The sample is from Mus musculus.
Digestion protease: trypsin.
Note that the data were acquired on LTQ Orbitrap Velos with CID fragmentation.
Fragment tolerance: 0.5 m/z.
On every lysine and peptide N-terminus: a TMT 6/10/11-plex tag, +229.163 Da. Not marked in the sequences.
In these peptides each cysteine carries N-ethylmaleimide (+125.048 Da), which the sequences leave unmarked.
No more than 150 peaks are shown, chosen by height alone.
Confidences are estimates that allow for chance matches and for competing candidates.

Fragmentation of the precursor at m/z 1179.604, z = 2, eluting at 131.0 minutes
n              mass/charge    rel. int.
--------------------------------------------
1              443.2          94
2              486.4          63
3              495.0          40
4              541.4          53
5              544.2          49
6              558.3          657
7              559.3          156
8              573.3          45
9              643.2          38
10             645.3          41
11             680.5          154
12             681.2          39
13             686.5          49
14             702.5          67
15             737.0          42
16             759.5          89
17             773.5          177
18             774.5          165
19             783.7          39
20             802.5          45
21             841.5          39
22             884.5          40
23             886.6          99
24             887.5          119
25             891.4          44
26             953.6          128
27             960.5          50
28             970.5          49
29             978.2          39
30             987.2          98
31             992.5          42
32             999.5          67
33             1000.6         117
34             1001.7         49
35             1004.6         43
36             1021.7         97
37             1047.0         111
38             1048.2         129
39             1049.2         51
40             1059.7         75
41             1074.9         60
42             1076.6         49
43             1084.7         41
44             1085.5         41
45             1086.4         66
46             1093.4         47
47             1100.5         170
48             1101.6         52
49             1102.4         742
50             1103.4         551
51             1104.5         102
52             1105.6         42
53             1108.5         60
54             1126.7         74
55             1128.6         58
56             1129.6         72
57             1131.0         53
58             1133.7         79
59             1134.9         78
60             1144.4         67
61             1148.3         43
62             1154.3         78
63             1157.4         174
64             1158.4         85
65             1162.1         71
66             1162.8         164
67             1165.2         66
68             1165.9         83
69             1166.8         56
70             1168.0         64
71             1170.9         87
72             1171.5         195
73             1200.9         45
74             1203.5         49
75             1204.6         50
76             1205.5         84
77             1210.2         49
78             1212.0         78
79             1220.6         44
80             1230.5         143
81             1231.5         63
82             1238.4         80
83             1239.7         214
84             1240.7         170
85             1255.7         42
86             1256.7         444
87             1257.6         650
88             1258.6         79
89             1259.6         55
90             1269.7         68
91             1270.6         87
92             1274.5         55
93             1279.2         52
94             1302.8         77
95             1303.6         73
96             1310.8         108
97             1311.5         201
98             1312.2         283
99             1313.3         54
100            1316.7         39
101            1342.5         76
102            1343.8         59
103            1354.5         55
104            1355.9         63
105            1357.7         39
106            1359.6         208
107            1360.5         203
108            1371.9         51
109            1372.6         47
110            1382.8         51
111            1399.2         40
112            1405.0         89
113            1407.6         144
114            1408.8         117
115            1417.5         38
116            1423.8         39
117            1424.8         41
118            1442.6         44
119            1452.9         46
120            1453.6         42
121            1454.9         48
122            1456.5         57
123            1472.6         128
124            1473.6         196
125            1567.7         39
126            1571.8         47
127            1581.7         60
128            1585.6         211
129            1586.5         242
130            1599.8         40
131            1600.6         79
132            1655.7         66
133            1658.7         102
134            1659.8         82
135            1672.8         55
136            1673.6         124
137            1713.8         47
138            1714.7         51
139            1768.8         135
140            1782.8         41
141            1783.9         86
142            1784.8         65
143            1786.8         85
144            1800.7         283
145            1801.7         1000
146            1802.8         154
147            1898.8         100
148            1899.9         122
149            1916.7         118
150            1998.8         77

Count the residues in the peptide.
Its length is 18 residues.

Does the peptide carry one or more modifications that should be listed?
No modifications to list.

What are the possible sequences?
VNDSNCDQELLSLLVDAR (99%)

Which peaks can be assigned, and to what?
443.2 b2+, 558.3 b3+, 559.3 b3+ isotope, 573.3 y5+, 645.3 b4+, 759.5 b5+, 773.5 y7+, 886.6 y8+, 987.2 b6+, 999.5 y9+, 1085.5 b7-NH3+, 1102.4 b7+, 1103.4 b7+ isotope, 1128.6 y10+, 1170.9 prec-H2O++, 1230.5 b8+, 1231.5 b8+ isotope, 1239.7 y11-NH3+, 1240.7 y11-NH3+ isotope, 1256.7 y11+, 1342.5 b9-NH3+, 1359.6 b9+, 1360.5 b9+ isotope, 1472.6 b10+, 1567.7 b11-H2O+, 1581.7 y13-H2O+, 1585.6 b11+, 1586.5 b11+ isotope, 1599.8 y13+, 1655.7 b12-NH3+, 1672.8 b12+, 1713.8 y14+, 1714.7 y14+ isotope, 1768.8 b13-NH3+, 1782.8 y15-H2O+, 1783.9 y15-NH3+, 1784.8 y15-NH3+ isotope, 1800.7 y15+, 1898.8 b14+, 1899.9 b14+ isotope

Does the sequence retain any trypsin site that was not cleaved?
No missed cleavages.